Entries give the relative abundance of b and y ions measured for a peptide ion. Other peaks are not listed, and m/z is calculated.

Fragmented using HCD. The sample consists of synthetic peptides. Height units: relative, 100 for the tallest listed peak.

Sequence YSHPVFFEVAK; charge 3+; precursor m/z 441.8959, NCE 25
147.113,25.00 [y(1)]
218.150,29.00 [y(2)]
292.645,20.00 [b(5)^2+]
297.168,32.01 [y(5)^2+]
317.218,41.99 [y(3)]
366.179,9.00 [b(6)^2+]
370.703,13.00 [y(6)^2+]
388.162,30.00 [b(3)]
439.713,7.00 [b(7)^2+]
446.261,68.02 [y(4)]
468.763,36.01 [y(8)^2+]
485.214,6.00 [b(4)]
504.235,3.00 [b(8)^2+]
537.293,8.00 [y(9)^2+]
580.809,89.99 [y(10)^2+]
584.283,64.99 [b(5)]
593.329,100.00 [y(5)]
731.351,46.00 [b(6)]
740.398,64.01 [y(6)]
839.466,6.00 [y(7)]
878.420,11.00 [b(7)]
936.519,81.01 [y(8)]
1007.462,15.00 [b(8)]

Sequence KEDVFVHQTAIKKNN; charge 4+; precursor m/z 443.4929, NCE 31
133.061,18.43 [y(1)]
247.104,11.85 [y(2)]
252.150,3.95 [y(4)^2+]
258.145,9.21 [b(2)]
308.692,6.58 [y(5)^2+]
344.211,13.16 [y(6)^2+]
351.865,18.43 [y(9)^3+]
373.172,17.11 [b(3)]
375.199,34.22 [y(3)]
384.888,3.95 [y(10)^3+]
428.222,17.11 [b(7)^2+]
433.910,9.21 [y(11)^3+]
458.764,14.48 [y(8)^2+]
466.933,5.27 [y(12)^3+]
472.240,31.59 [b(4)]
492.251,14.48 [b(8)^2+]
503.294,51.32 [y(4)]
505.276,9.21 [y(13)^3+]
527.294,100.00 [y(9)^2+]
542.775,27.63 [b(9)^2+]
546.970,6.58 [b(14)^3+]
548.290,13.16 [y(14)^3+]
576.828,26.32 [y(10)^2+]
578.293,21.06 [b(10)^2+]
616.378,19.75 [y(5)]
619.309,30.27 [b(5)]
650.362,30.27 [y(11)^2+]
687.415,15.79 [y(6)]
699.896,11.85 [y(12)^2+]
718.377,11.85 [b(6)]
757.410,3.95 [y(13)^2+]
788.462,15.79 [y(7)]
855.436,9.21 [b(7)]
916.521,6.58 [y(8)]

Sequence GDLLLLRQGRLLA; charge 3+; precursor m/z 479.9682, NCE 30
173.056,7.00 [b(2)]
203.139,1.00 [y(2)]
286.140,13.00 [b(3)]
399.224,3.00 [b(4)]
407.256,5.00 [y(7)^2+]
463.798,24.00 [y(8)^2+]
520.340,97.02 [y(9)^2+]
529.346,2.00 [y(5)]
576.882,100.00 [y(10)^2+]
633.424,48.00 [y(11)^2+]
657.404,4.00 [y(6)]

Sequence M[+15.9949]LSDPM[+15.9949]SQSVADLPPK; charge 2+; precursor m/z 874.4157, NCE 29
244.166,6.00 [y(2)]
261.127,41.99 [b(2)]
341.218,100.00 [y(3)]
348.159,6.00 [b(3)]
454.302,31.01 [y(4)]
463.186,25.00 [b(4)]
640.366,14.00 [y(6)]
643.326,62.01 [y(12)^2+]
826.467,18.01 [y(8)]
1041.557,15.00 [y(10)]
1285.646,54.98 [y(12)]
1294.529,5.00 [b(12)]
1400.673,12.00 [y(13)]
1487.705,18.99 [y(14)]

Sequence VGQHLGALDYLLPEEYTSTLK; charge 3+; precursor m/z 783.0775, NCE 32
147.113,4.00 [y(1)]
260.197,3.00 [y(2)]
361.245,2.00 [y(3)]
422.215,4.00 [b(4)]
446.238,11.00 [b(9)^2+]
448.277,7.00 [y(4)]
527.769,9.00 [b(10)^2+]
534.266,50.00 [y(9)^2+]
535.299,13.00 [b(5)]
549.324,8.00 [y(5)]
584.311,2.00 [b(11)^2+]
590.808,4.00 [y(10)^2+]
592.320,2.00 [b(6)]
663.357,8.00 [b(7)]
712.388,9.00 [y(6)]
776.441,8.00 [b(8)]
841.430,15.00 [y(7)]
891.468,37.01 [b(9)]
970.473,13.00 [y(8)]
1054.532,47.00 [b(10)]
1067.526,100.00 [y(9)]
1167.616,32.01 [b(11)]
1180.610,10.00 [y(10)]
1280.700,10.00 [b(12)]
1293.694,2.00 [y(11)]

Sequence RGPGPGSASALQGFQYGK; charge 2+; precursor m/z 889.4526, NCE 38
147.113,37.01 [y(1)]
204.134,85.99 [y(2)]
367.198,97.02 [y(3)]
368.204,18.99 [b(4)]
384.193,6.00 [b(9)^2+]
419.712,17.00 [b(10)^2+]
476.254,16.00 [b(11)^2+]
495.256,12.00 [y(4)]
522.278,4.00 [b(6)]
540.283,6.00 [b(12)^2+]
568.794,42.99 [b(13)^2+]
609.310,5.00 [b(7)]
642.325,7.00 [y(5)]
680.347,15.00 [b(8)]
699.346,13.00 [y(6)]
767.379,20.00 [b(9)]
838.417,100.00 [b(10)]
951.501,81.98 [b(11)]
1079.559,45.00 [b(12)]
1136.581,62.01 [b(13)]
1256.627,29.00 [y(12)]
1283.649,41.99 [b(14)]
1411.708,21.00 [b(15)]

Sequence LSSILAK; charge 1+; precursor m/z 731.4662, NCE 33
147.113,27.15 [y(1)]
201.123,23.46 [b(2)]
218.150,59.28 [y(2)]
288.155,58.01 [b(3)]
331.234,100.00 [y(3)]
401.239,98.78 [b(4)]
514.324,20.98 [b(5)]
531.350,27.15 [y(5)]
585.361,9.88 [b(6)]
618.382,13.57 [y(6)]

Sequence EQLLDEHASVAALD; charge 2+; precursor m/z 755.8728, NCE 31
134.045,6.00 [y(1)]
247.129,100.00 [y(2)]
258.108,64.99 [b(2)]
318.166,7.00 [y(3)]
371.193,25.00 [b(3)]
389.203,4.00 [y(4)]
468.725,3.00 [b(8)^2+]
512.241,17.00 [b(9)^2+]
561.775,15.00 [b(10)^2+]
597.293,20.00 [b(11)^2+]
599.304,4.00 [b(5)]
632.812,4.00 [b(12)^2+]
783.400,3.00 [y(8)]
865.405,21.00 [b(7)]
912.442,3.00 [y(9)]
936.442,40.99 [b(8)]
1023.474,38.99 [b(9)]
1122.543,26.00 [b(10)]
1140.553,12.00 [y(11)]
1193.580,52.98 [b(11)]
1253.637,11.00 [y(12)]
1264.617,73.00 [b(12)]

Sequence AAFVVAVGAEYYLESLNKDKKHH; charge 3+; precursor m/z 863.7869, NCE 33
143.081,7.00 [b(2)]
156.077,72.02 [y(1)]
290.150,100.00 [b(3)]
293.136,20.00 [y(2)]
389.218,50.00 [b(4)]
421.231,8.00 [y(3)]
488.287,17.00 [b(5)]
549.326,16.00 [y(4)]
553.807,3.00 [y(9)^2+]
559.324,21.00 [b(6)]
664.353,9.00 [y(5)]
756.402,7.00 [y(12)^2+]
792.448,5.00 [y(6)]
837.934,12.00 [y(13)^2+]
902.455,5.00 [y(14)^2+]
906.490,12.00 [y(7)]
937.973,12.00 [y(15)^2+]
966.484,54.98 [y(16)^2+]
1016.018,30.00 [y(17)^2+]
1019.574,8.00 [y(8)]
1051.537,40.99 [y(18)^2+]
1101.071,37.99 [y(19)^2+]
1106.607,20.00 [y(9)]
1150.605,9.00 [y(20)^2+]
1217.642,5.00 [b(22)^2+]
1235.649,14.00 [y(10)]
1348.733,17.00 [y(11)]
1511.797,10.00 [y(12)]
1674.860,4.00 [y(13)]

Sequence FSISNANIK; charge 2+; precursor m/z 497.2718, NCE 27
147.113,5.00 [y(1)]
235.108,39.99 [b(2)]
260.197,3.00 [y(2)]
348.192,1.00 [b(3)]
374.240,5.00 [y(3)]
380.222,10.00 [y(7)^2+]
435.224,2.00 [b(4)]
445.277,6.00 [y(4)]
559.320,18.01 [y(5)]
646.352,100.00 [y(6)]
734.347,2.00 [b(7)]
759.436,77.00 [y(7)]
846.468,54.98 [y(8)]

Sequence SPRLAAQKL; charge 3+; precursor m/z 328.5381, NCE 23
132.102,7.00 [y(1)]
171.100,5.00 [b(3)^2+]
185.092,1.00 [b(2)]
227.642,7.00 [b(4)^2+]
230.150,4.00 [y(4)^2+]
260.197,28.00 [y(2)]
263.161,10.00 [b(5)^2+]
265.668,2.00 [y(5)^2+]
298.679,2.00 [b(6)^2+]
341.193,14.00 [b(3)]
388.255,8.00 [y(3)]
400.261,16.00 [y(7)^2+]
448.787,100.00 [y(8)^2+]
454.277,24.00 [b(4)]
459.293,32.01 [y(4)]
525.314,22.00 [b(5)]
530.330,11.00 [y(5)]
596.352,6.00 [b(6)]
643.414,2.00 [y(6)]
724.410,7.00 [b(7)]

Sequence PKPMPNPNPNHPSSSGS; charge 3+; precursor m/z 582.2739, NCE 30
106.050,54.98 [y(1)]
163.071,17.00 [y(2)]
226.155,40.99 [b(2)]
333.176,7.00 [b(6)^2+]
381.702,17.00 [b(7)^2+]
435.191,13.00 [y(9)^2+]
438.723,20.00 [b(8)^2+]
521.220,40.99 [y(6)]
540.739,25.00 [y(11)^2+]
612.801,8.00 [b(11)^2+]
646.287,14.00 [y(13)^2+]
658.279,10.00 [y(7)]
665.344,43.99 [b(6)]
760.333,8.00 [y(15)^2+]
791.875,10.00 [b(15)^2+]
820.386,18.99 [b(16)^2+]
869.375,100.00 [y(9)]
876.440,10.00 [b(8)]
1080.470,14.00 [y(11)]

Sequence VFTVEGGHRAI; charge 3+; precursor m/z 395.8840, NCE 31
132.102,18.01 [y(1)]
247.144,9.00 [b(2)]
305.675,6.00 [y(6)^2+]
359.240,7.00 [y(3)]
370.196,12.00 [y(7)^2+]
419.730,5.00 [y(8)^2+]
470.254,10.00 [y(9)^2+]
496.299,5.00 [y(4)]
553.320,10.00 [y(5)]
610.342,66.99 [y(6)]
739.385,100.00 [y(7)]
838.453,24.00 [y(8)]
939.501,6.00 [y(9)]